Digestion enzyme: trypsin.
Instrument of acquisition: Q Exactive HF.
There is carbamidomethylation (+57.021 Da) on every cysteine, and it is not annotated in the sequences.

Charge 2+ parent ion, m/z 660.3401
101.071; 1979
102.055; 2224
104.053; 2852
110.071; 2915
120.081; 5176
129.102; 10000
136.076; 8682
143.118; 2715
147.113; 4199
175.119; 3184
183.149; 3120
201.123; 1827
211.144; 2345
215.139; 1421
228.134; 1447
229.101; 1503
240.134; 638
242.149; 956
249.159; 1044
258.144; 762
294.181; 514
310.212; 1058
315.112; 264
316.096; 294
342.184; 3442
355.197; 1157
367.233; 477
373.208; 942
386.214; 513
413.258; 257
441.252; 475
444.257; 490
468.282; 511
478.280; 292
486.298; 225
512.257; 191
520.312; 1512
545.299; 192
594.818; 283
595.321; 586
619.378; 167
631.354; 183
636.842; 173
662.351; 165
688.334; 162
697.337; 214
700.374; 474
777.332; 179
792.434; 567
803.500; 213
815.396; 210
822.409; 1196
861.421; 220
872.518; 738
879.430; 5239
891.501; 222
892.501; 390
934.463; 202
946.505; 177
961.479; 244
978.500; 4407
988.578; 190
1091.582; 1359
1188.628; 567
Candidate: MPIVGYNTPATR
Probability: 0.99
Modified residues: none
Formula: C58H94N16O17S
Precursor error: -3.6 ppm
Share of listed intensity explained: 40%
Measured neutral mass: 1318.666 Da
Order not shown by the fragments: Y6-N7, P9-T11
Annotation:
104.053 → immonium M
136.076 → immonium Y
175.119 → y1
229.101 → b2
310.212 → PIV internal
342.184 → b3
367.233 → PIVG internal
413.258 → a4
441.252 → b4
444.257 → y4
545.299 → y5
594.818 → y11(2+)
822.409 → y7
861.421 → y8-H2O
879.430 → y8
961.479 → y9-NH3
978.500 → y9
1091.582 → y10
1188.628 → y11